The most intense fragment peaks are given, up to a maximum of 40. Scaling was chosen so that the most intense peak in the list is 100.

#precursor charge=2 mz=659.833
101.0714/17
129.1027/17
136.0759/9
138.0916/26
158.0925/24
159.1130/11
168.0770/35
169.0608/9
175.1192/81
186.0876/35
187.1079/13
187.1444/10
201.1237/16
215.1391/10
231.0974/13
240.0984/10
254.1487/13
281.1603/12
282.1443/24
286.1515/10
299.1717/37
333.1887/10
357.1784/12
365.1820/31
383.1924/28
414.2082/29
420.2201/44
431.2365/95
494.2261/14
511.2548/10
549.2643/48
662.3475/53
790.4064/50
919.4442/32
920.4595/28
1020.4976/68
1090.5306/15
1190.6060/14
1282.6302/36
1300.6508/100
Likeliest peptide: QGLTEQLESSAR
Assignment confidence: 0.99
Modifications: none
Calculated monoisotopic mass: 1317.6525 Da
Bonds covered: 10 of 11
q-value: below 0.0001
Protein match: Uncharacterized protein YydD (yydD, Q45598)
Protein positions: 350-361
Measured neutral mass: 1317.651 Da
What each peak is: {"a1": 101.07, "a2": 158.09, "b2-H2O": 168.08, "b2-NH3": 169.06, "y1": 175.12, "b2": 186.09, "int LT-CO": 187.14, "int LT": 215.14, "int TE": 231.10, "b3-H2O": 281.16, "b3-NH3": 282.14, "b3": 299.17, "y3": 333.19, "b4-NH3": 383.19, "y4": 420.22, "b5-H2O": 511.25, "y5": 549.26, "y6": 662.35, "y7": 790.41, "y8": 919.44, "y9": 1020.50, "y11": 1190.61}

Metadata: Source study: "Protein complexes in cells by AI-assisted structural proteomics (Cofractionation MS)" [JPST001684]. The sample was sourced from Bacillus subtilis subsp. subtilis str. 168. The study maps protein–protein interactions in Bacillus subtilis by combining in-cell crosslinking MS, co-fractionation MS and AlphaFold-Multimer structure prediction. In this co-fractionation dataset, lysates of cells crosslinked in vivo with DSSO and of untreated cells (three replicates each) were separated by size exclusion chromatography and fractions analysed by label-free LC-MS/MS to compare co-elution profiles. Sample details: strain: 168. Digestion was done with trypsin. Instrument = Q Exactive.